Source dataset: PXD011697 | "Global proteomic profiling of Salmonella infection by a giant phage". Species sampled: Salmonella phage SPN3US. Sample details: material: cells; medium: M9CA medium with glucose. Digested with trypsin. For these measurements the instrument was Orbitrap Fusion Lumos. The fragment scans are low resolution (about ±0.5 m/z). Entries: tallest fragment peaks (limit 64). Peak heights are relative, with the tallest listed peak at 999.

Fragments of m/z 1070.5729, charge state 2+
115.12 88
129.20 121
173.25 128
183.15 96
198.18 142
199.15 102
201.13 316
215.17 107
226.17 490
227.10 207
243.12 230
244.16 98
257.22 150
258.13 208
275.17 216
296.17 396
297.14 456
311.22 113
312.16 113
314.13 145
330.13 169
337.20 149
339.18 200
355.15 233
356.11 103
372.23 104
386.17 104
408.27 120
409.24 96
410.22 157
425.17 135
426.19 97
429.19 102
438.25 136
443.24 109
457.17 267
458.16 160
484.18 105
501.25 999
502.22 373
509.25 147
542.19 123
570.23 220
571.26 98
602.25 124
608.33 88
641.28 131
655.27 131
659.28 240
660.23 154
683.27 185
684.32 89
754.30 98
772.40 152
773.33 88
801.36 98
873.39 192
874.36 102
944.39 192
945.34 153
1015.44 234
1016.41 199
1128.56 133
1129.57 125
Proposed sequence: ISLEPQAC(cam)LLAATLGTPEQK (99%)
PTMs: carbamidomethylation on C8
Theoretical neutral mass: 2139.1246 Da
Intensity explained: 42%
Cleavages seen: 12 of 19
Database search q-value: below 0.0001
Residues whose order the peaks leave open: I1-S2, P5-L9, P17-E18, Q19-K20
Fragment annotation: b2-H2O (183.15), b2 (201.13), y2-NH3 (258.13), y2 (275.17), b3-H2O (296.17), b3 (314.13), y3-H2O (386.17), b4-H2O (425.17), b4 (443.24), y4-NH3 (484.18), y4 (501.25), y4 13C (502.22), y5 (602.25), y6-H2O (641.28), y6 (659.28), y7 (772.40), y7 13C (773.33), y8 (873.39), y8 13C (874.36), y9 (944.39), y10 (1015.44), y11 (1128.56)